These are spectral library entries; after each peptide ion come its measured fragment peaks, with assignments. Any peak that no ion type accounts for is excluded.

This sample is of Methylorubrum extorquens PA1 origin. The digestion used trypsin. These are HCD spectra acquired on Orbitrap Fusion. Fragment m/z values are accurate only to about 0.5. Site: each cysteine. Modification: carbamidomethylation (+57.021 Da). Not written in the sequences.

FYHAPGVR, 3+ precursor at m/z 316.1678
110.21 10 imm(H)
120.16 100 imm(F)
136.17 4 imm(Y)
158.12 4 y1-NH3
175.22 14 y1
318.81 7 y6++
331.21 11 y3
428.24 17 y4
429.22 5 y4 M+1
448.22 5 b3
449.10 2 b3 M+1
499.27 15 y5
500.33 4 y5 M+1
Certainty: 0.99

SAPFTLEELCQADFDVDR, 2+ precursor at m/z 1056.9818
175.16 25 y1
290.21 14 y2
504.45 30 y4 or b5
651.40 24 y5
746.40 19 b7
766.50 25 y6
965.54 21 y8
978.20 100 y16++
1125.58 70 y9
1367.64 18 y11
1609.75 18 y13 or b14
1710.81 13 y14
Certainty: 0.99

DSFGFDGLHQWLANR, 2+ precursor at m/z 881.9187
120.10 45 imm(F)
159.12 27 imm(W)
203.06 17 b2
289.22 18 y2
332.19 24 b3-H2O
342.28 20 y3-H2O
360.18 41 y3
407.24 18 b4
548.02 42 y9++
605.65 30 y10++
659.34 46 y5
660.49 25 y5 M+1
707.85 100 y12++
781.04 28 y13++
787.56 50 y6
824.55 24 y14++
924.51 57 y7
925.33 25 y7 M+1
1094.77 33 y9
1095.73 16 y9 M+1
1209.63 37 y10
Certainty: 0.99

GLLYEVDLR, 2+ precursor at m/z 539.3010
136.16 16 imm(Y)
143.17 63 a2
171.13 28 b2
175.13 11 y1
270.22 5 y2-H2O
284.21 31 b3
288.26 71 y2
403.21 7 y3
502.18 37 y4
631.38 73 y5
794.37 100 y6
795.47 13 y6 M+1
907.66 15 y7
908.59 7 y7 M+1
Certainty: 0.99